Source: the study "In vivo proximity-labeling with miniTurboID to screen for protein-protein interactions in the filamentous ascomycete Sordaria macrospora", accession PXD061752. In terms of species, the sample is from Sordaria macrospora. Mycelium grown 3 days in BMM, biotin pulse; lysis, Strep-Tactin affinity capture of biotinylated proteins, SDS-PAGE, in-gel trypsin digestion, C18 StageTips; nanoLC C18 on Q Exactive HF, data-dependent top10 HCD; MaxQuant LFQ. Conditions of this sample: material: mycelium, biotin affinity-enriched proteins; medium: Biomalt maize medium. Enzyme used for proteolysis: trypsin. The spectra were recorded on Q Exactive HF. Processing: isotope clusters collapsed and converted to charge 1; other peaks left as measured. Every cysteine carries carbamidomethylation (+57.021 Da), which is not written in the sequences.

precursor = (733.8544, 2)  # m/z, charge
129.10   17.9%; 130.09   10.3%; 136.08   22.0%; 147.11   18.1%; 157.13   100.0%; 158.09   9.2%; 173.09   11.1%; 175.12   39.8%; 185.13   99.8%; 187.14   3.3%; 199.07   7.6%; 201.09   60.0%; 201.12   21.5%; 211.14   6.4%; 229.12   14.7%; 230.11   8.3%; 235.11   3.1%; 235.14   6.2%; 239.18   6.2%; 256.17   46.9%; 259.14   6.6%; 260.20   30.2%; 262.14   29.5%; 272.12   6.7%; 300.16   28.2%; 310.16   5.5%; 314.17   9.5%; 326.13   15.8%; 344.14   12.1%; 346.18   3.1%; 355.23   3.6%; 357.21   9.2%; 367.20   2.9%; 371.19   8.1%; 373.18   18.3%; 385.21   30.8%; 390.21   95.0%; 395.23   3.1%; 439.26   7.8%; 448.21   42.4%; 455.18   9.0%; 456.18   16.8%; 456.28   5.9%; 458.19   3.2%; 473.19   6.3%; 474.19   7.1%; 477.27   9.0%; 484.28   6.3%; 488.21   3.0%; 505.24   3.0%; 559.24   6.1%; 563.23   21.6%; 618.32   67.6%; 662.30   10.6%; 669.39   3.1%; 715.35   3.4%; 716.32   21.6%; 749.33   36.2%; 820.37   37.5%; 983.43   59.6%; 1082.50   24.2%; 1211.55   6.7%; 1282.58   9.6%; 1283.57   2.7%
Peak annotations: y1-H2O at 129.10; y1-NH3 at 130.09; imm Y at 136.08; y1 at 147.11; a2 at 157.13; internal AE-CO at 173.09; b2 at 185.13; internal AE at 201.09; internal EV-CO at 201.12; internal EV at 229.12; internal YA at 235.11; b3 at 256.17; y2 at 262.14; internal VDG at 272.12; internal AEV at 300.16; internal LAE at 314.17; a4 at 357.21; b4-H2O at 367.20; b4 at 385.21; y4 at 448.21; a5 at 456.28; b5 at 484.28; y5 at 563.23; y6 at 662.30; y7 at 749.33; y8 at 820.37; y9 at 983.43; y10 at 1082.50; y11 at 1211.55; y12 at 1282.58
Rank 1: ALAEVYASVDGEDK
How sure: 0.99
Modifications: none | Formula: C63H99N15O25 | Calculated monoisotopic mass: 1465.6937 Da | Matched intensity: 64% | Bonds covered: 11 of 13 | Protein match: Catalase-peroxidase (katG, A0A8S8ZXI8) | Order not shown by the fragments: A1-L2, G11-E12